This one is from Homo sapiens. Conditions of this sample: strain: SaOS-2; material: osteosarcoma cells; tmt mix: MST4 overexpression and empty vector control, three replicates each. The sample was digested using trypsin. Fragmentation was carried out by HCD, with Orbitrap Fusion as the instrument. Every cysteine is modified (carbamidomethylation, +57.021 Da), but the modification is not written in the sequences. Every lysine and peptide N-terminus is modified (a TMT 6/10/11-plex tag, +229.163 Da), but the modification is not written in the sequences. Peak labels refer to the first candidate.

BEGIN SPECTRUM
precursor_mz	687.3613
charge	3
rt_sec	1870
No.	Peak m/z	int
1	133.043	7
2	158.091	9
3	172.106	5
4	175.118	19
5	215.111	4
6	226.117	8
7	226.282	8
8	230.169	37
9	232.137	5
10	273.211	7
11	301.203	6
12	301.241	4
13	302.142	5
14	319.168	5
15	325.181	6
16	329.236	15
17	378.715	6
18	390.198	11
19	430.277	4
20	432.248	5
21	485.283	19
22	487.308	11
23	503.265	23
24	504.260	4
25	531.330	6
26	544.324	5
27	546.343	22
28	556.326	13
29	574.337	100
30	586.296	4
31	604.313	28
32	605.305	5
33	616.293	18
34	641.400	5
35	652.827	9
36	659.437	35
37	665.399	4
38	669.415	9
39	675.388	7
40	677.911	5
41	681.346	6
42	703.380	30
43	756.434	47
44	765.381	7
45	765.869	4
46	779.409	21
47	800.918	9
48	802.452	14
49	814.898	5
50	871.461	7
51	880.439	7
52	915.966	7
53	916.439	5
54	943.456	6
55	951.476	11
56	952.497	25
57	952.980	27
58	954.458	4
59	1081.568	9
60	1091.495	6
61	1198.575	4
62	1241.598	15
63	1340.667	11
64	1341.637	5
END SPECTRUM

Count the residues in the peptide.
A total of 17 residues.

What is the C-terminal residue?
It is arginine (R).

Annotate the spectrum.
175.118 -> y1 +R, 232.137 -> y2 +G, 319.168 -> y3 +S, 432.248 -> y4 +L, 531.330 -> y5 +V, 756.434 -> y7 +PQ, 378.715 -> y7++, 485.283 -> y9++ +GR, 779.409 -> y14++, 880.439 -> y16++ +SD, 301.203 -> b1 +A, 503.265 -> b3 +SD, 604.313 -> b4 +T, 703.380 -> b5 +V, 802.452 -> b6 +V, 652.827 -> b10++, 765.381 -> b12++ +PQ, 871.461 -> b14++ +VL, 158.091 -> y1-NH3, 215.111 -> y2-NH3, 302.142 -> y3-NH3, 1081.568 -> y10-NH3, 1241.598 -> y11-NH3, 1340.667 -> y12-NH3, 586.296 -> b4-H2O, 273.211 -> a1, 675.388 -> a5, 681.346 -> prec-H2O+++, 226.117 -> internal PQ, 133.043 -> immonium C(cam), 230.169 -> cleaved tag

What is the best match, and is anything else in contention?
- ASDTVVCEGRPQVLSGR | 0.99

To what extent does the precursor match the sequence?
The calculated m/z comes out at 687.3634, for an error of -3.0 ppm.

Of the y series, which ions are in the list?
y1, y2, y3, y4, y5, y7, y9, y14 and y16.

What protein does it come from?
Membrane-associated phosphatidylinositol transfer protein 1 (PITPNM1, O00562), residues 922 to 938.